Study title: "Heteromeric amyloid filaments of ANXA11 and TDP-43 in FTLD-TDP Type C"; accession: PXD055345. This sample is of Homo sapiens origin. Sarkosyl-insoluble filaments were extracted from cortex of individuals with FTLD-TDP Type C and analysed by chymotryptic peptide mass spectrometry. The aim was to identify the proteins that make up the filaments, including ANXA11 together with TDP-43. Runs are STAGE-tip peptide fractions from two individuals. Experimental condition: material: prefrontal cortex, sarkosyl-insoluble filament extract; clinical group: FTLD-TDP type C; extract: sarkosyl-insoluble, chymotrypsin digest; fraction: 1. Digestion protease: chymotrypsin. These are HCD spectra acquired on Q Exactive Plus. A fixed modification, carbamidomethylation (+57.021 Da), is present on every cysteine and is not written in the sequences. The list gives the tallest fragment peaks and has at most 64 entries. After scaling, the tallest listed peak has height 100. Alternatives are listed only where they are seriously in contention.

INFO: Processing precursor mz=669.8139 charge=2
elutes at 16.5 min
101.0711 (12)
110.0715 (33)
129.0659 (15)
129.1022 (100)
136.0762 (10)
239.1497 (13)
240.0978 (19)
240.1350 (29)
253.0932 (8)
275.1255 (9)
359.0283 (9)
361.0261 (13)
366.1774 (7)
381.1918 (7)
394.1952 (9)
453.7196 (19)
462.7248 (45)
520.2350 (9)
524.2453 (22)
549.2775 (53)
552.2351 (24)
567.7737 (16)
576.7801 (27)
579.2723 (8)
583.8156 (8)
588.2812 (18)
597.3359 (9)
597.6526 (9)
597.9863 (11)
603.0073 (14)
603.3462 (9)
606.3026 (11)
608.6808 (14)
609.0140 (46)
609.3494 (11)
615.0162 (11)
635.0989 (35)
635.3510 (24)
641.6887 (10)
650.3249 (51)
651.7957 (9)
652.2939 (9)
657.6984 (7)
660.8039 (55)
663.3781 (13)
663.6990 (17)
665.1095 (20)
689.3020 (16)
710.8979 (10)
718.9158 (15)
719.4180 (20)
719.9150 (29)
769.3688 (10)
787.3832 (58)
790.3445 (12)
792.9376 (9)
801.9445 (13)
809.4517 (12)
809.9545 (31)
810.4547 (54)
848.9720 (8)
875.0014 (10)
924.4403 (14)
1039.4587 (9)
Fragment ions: y4 at 549.28; y5 +T at 650.32; y6 +H at 787.38; y6²⁺ at 394.20; y7 +H at 924.44; y7²⁺ at 462.72; y8 +D at 1039.46; y8²⁺ at 520.24; y9²⁺ +I at 576.78; b5 at 552.24; b6 +H at 689.30; b7 +T at 790.34; b10²⁺ +PRN at 579.27; y6-H2O at 769.37; y7-H2O²⁺ at 453.72; y9-H2O²⁺ at 567.77; a5 at 524.25; prec-H2O²⁺ at 660.80; internal-IDH at 366.18; Imm-H at 110.07; Imm-Y at 136.08
Best match: ADIDHHTPRNY
Assignment confidence: firm, 99%
Precursor mass error: +1.5 ppm
Share of listed intensity explained: 40%
Bonds covered: 7 of 10
Taxon: Homo sapiens
Order not shown by the fragments: A1-D2, P8-N10